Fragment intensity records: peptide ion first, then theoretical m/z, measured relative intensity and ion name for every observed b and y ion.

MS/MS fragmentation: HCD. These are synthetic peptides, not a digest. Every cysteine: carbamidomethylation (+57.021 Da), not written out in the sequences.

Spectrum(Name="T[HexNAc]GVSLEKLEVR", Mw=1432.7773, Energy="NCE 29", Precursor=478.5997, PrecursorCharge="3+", mz_values=[175.119, 274.187, 403.230, 443.771, 461.224, 487.287, 516.314, 536.822, 565.332, 644.409, 773.452, 886.536, 973.568, 1129.658], intensity_values=[25, 82, 24, 6, 64, 100, 34, 51, 44, 61, 72, 38, 93, 8], assignment=["y1", "y2", "y3", "y7^2", "b3", "y8^2", "y4", "y9^2", "y10^2", "y5", "y6", "y7", "y8", "y10"])

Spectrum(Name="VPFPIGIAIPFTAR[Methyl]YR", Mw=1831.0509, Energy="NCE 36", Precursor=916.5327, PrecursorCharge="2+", mz_values=[175.119, 197.128, 344.197, 441.250, 696.411, 744.938, 818.472, 866.998, 924.505, 1108.626, 1278.732, 1391.816, 1488.869, 1635.937], intensity_values=[5, 31, 8, 8, 6, 100, 17, 45, 35, 8, 15, 5, 19, 6], assignment=["y1", "b2", "b3", "b4", "y12^2", "y13^2", "y14^2", "y15^2", "y7", "y9", "y11", "y12", "y13", "y14"])

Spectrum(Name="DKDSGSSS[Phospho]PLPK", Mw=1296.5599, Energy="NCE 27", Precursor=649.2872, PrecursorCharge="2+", mz_values=[147.113, 244.129, 244.166, 359.156, 446.188, 454.302, 503.210, 591.774, 844.272, 852.386, 939.418, 1054.445], intensity_values=[10, 17, 100, 26, 5, 17, 3, 42, 7, 8, 25, 60], assignment=["y1", "b2", "y2", "b3", "b4", "y4", "b5", "y11^2", "b8", "y8", "y9", "y10"])

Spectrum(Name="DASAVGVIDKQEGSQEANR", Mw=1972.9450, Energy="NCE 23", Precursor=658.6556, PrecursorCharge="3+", mz_values=[187.071, 274.103, 345.140, 360.199, 381.180, 444.209, 445.702, 489.242, 501.230, 542.785, 573.779, 600.299, 607.307, 617.300, 631.292, 679.333, 687.834, 704.332, 713.383, 737.368, 761.354, 765.879, 807.884, 815.413, 850.932, 890.396, 894.448, 1084.563], intensity_values=[7, 6, 15, 3, 2, 16, 1, 4, 5, 2, 3, 5, 3, 3, 8, 3, 23, 2, 2, 12, 9, 100, 1, 35, 13, 3, 20, 1], assignment=["b2", "b3", "b4", "y3", "y7^2", "b5", "y8^2", "y4", "b6", "b11^2", "y10^2", "b7", "b12^2", "y5", "y11^2", "b14^2", "y12^2", "y6", "b8", "y13^2", "y7", "y14^2", "b16^2", "y15^2", "y16^2", "y8", "y17^2", "b11"])

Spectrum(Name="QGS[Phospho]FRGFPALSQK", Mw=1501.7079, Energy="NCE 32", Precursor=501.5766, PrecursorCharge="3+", mz_values=[147.113, 186.087, 238.147, 275.171, 322.192, 362.203, 475.287, 502.288, 514.721, 546.325, 575.822, 643.377, 847.467], intensity_values=[29, 2, 2, 12, 82, 58, 63, 10, 2, 61, 13, 100, 6], assignment=["y1", "b2", "y4^2", "y2", "y6^2", "y3", "y4", "y9^2", "b9^2", "y5", "y10^2", "y6", "y8"])

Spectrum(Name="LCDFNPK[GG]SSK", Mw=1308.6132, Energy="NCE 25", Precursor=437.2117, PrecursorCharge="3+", mz_values=[147.113, 234.145, 274.122, 321.177, 330.687, 387.709, 389.149, 461.243, 495.229, 518.757, 536.217, 563.315, 582.261, 598.772, 650.260, 660.367, 774.410, 921.479], intensity_values=[13, 17, 31, 73, 100, 5, 36, 2, 1, 6, 22, 20, 1, 38, 27, 87, 12, 6], assignment=["y1", "y2", "b2", "y3", "y5^2", "y6^2", "b3", "y7^2", "b7^2", "y8^2", "b4", "y4", "b9^2", "y9^2", "b5", "y5", "y6", "y7"])

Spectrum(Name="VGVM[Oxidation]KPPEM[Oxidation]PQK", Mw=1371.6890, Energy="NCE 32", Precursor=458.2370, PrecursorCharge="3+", mz_values=[147.113, 157.097, 256.166, 275.171, 372.224, 373.181, 403.201, 421.707, 485.755, 501.243, 519.260, 559.273, 608.807, 637.318, 648.302, 745.355, 842.408, 970.503, 1117.538], intensity_values=[13, 27, 3, 2, 20, 2, 2, 19, 9, 2, 5, 19, 5, 31, 3, 14, 100, 9, 1], assignment=["y1", "b2", "b3", "y2", "y3", "y6^2", "b4", "y7^2", "y8^2", "b9^2", "y4", "y9^2", "y10^2", "y11^2", "y5", "y6", "y7", "y8", "y9"])

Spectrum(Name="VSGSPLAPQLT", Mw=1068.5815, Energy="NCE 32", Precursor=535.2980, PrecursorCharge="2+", mz_values=[120.066, 187.108, 233.150, 244.129, 331.161, 361.208, 458.261, 529.298, 541.298, 612.335, 709.388, 739.435, 837.446, 950.531], intensity_values=[74, 26, 41, 8, 18, 14, 77, 14, 15, 67, 8, 9, 100, 12], assignment=["y1", "b2", "y2", "b3", "b4", "y3", "y4", "y5", "b6", "b7", "b8", "y7", "b9", "b10"])